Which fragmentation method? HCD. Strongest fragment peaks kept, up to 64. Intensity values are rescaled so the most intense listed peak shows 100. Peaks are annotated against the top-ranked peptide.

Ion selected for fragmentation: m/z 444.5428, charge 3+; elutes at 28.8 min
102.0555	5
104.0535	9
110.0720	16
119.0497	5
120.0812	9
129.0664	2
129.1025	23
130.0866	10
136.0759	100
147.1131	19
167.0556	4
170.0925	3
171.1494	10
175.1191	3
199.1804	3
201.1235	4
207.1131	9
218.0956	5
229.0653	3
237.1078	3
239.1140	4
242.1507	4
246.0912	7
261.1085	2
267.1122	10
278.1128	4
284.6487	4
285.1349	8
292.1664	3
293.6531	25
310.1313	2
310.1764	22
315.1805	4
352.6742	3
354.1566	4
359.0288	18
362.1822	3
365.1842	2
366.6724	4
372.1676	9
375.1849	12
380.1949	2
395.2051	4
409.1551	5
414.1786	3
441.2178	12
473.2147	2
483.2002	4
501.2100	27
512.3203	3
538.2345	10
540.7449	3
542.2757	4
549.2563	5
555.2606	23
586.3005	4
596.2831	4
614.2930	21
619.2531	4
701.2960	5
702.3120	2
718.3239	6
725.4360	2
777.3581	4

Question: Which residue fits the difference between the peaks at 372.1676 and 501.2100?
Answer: The match is glutamate (E): gap 129.0424, residue mass 129.0426.

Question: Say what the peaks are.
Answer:
147.1131,y1 +K
310.1764,y2 +Y
441.2178,y3 +M
555.2606,y4 +N
718.3239,y5 +Y
549.2563,y8++ +HEL
372.1676,b3 +SFH
501.2100,b4 +E
614.2930,b5 +L
777.3581,b6 +Y
129.1025,y1-H2O
130.0866,y1-NH3
292.1664,y2-H2O
538.2345,y4-NH3
701.2960,y5-NH3
540.7449,y8-NH3++
354.1566,b3-H2O
483.2002,b4-H2O
596.2831,b5-H2O
207.1131,a2
473.2147,a4
586.3005,a5
218.0956,NM-CO internal
246.0912,NM internal
278.1128,YN internal
285.1349,FH internal
362.1822,HEL-H2O internal
380.1949,HEL internal
409.1551,YNM internal
414.1786,FHE internal
102.0555,immonium E
104.0535,immonium M
110.0720,immonium H
120.0812,immonium F
136.0759,immonium Y

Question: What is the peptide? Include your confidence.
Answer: SFHELYNMYK 99%

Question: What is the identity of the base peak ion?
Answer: The peak at m/z 136.0759 is assigned to immonium Y, which represents the immonium ion of tyrosine.